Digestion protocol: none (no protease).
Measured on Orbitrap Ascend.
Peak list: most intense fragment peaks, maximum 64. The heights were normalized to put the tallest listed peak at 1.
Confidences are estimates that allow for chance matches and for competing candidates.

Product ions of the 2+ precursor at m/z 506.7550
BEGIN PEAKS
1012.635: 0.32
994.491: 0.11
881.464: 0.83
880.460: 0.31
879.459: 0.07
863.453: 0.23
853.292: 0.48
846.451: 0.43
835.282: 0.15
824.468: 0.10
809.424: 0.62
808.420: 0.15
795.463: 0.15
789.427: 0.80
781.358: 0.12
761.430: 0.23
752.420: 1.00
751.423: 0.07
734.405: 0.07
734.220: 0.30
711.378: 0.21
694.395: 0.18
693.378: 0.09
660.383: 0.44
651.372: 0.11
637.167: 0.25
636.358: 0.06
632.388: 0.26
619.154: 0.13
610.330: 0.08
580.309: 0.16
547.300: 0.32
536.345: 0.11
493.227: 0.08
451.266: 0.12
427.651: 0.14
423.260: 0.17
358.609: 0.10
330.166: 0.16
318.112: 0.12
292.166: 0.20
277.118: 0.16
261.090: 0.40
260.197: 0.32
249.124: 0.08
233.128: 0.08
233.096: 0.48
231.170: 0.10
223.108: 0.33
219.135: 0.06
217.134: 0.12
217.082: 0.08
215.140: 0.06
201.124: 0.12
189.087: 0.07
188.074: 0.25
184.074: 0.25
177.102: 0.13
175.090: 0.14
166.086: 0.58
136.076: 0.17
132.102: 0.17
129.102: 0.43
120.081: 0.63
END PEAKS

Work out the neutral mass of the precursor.
The value is 1011.495 Da, the product of (m/z − 1.00728) and 2.

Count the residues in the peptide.
Residues: 8.

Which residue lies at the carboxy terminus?
The residue is leucine or isoleucine (L/I).

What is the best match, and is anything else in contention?
METDLYKL
Reliability: 99%

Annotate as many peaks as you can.
132.102  y1
136.076  imm(Y)
233.096  a2
260.197  y2
261.090  b2
330.166  internal TDL
423.260  y3
493.227  internal TDLY
536.345  y4
651.372  y5
734.405  y6-18
752.420  y6
863.453  y7-18
881.464  y7
Likely co-fragmented peptide: RYVAGIEGF [z=2] - y1 166.086, y2 223.108, b5 547.300, b6 660.383, b7 789.427, b8 846.451